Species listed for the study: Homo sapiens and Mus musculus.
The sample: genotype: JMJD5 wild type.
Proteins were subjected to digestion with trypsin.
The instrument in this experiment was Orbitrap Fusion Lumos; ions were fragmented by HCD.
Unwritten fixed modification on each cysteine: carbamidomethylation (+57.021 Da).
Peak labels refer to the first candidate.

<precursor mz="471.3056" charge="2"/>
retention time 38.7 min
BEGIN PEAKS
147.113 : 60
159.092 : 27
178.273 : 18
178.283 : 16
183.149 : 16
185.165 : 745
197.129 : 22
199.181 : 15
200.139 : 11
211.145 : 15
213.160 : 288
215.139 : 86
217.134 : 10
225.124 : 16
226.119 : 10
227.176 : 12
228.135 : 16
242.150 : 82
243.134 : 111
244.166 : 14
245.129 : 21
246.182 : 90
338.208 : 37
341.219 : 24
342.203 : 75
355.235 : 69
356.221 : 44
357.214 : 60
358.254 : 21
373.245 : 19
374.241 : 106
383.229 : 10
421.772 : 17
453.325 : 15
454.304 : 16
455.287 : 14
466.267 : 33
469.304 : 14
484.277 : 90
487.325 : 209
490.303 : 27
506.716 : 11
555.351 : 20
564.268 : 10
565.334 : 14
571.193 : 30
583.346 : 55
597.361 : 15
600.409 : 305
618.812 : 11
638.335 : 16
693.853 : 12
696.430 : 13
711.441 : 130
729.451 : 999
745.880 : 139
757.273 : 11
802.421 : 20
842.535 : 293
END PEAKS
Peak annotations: 147.11 [y1], 246.18 [y2], 374.24 [y3], 487.33 [y4], 244.17 [y4++], 600.41 [y5], 729.45 [y6], 842.54 [y7], 421.77 [y7++], 213.16 [b2], 342.20 [b3], 455.29 [b4], 696.43 [b6], 357.21 [y3-NH3], 711.44 [y6-H2O], 356.22 [y6-H2O++], 185.17 [a2], 199.18 [int IL-CO], 200.14 [int QV-CO], 215.14 [int LE-CO], 225.12 [int LE-H2O], 227.18 [int IL], 228.14 [int QV], 242.15 [int LQ], 243.13 [int LE], 341.22 [int LQV], 355.24 [int ILQ], 454.30 [int ILQV], 469.30 [int LEIL], 484.28 [int EILQ]
Sequence: VLEILQVK
Match probability: 99%
Elemental formula: C44H80N10O12
Theoretical neutral mass: 940.5957 Da
Bonds covered: 7 of 7